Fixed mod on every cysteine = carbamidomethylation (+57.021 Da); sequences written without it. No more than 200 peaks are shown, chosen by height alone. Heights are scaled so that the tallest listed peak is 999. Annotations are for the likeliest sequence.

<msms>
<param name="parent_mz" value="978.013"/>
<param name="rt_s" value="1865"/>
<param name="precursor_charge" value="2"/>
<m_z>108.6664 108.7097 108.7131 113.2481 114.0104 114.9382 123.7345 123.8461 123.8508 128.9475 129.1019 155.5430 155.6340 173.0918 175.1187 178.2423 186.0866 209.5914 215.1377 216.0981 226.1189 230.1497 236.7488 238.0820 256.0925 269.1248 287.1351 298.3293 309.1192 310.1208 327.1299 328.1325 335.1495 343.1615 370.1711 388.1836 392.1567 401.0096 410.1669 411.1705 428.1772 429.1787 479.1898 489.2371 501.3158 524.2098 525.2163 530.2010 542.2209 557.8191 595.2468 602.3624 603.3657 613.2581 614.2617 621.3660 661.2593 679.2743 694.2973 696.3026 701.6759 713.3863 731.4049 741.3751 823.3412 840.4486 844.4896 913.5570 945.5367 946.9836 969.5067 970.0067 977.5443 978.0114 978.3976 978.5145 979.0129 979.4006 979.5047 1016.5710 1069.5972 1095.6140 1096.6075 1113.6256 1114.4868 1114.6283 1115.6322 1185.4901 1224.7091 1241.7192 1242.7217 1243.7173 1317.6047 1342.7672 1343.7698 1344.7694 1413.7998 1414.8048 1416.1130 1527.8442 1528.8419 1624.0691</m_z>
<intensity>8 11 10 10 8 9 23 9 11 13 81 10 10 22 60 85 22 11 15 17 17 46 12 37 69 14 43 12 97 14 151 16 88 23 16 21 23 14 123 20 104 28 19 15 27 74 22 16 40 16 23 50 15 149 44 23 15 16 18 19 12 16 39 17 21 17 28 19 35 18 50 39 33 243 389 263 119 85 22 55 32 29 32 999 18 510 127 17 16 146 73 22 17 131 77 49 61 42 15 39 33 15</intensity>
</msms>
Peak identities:
173.09 → TA internal
175.12 → y1
186.09 → NA internal
215.14 → TL internal
216.10 → TN internal
230.15 → TK internal
238.08 → b3-H2O
256.09 → b3
269.12 → ATN-H2O internal
287.14 → ATN internal
309.12 → b4-H2O
310.12 → b4-H2O isotope
327.13 → b4
328.13 → b4 isotope
388.18 → TATN internal
410.17 → b5-H2O
411.17 → b5-H2O isotope
428.18 → b5
429.18 → b5 isotope
501.32 → y5
524.21 → b6-H2O
525.22 → b6-H2O isotope
542.22 → b6
595.25 → b7-H2O
602.36 → y6
603.37 → y6 isotope
613.26 → b7
614.26 → b7 isotope
621.37 → y12++
731.40 → y7
844.49 → y8
945.54 → y9
969.51 → precursor-NH3++
970.01 → precursor-NH3++ isotope
978.01 → precursor++
978.51 → precursor++ isotope
979.01 → precursor++ 2nd isotope
1016.57 → y10
1095.61 → y11-H2O
1096.61 → y11-NH3
1113.63 → y11
1114.63 → y11 isotope
1115.63 → y11 2nd isotope
1241.72 → y12
1242.72 → y12 isotope
1243.72 → y12 2nd isotope
1342.77 → y13
1343.77 → y13 isotope
1344.77 → y13 2nd isotope
1413.80 → y14
1414.80 → y14 isotope
1527.84 → y15
1528.84 → y15 isotope
Match: GN[-17.0265]TATNATKPATLETGAVVR
Estimated probability: 70%
Observed mass: 1954.011 Da

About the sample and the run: Sample: Prevotella intermedia ATCC 25611 = DSM 20706. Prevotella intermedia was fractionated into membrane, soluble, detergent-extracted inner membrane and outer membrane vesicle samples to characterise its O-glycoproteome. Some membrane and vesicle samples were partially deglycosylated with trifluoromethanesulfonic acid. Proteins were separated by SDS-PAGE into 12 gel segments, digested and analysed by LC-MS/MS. Conditions of this sample: strain: ATCC 25611. Digestion of the proteins employed trypsin. Fragmentation: HCD; instrument: Orbitrap Fusion Lumos.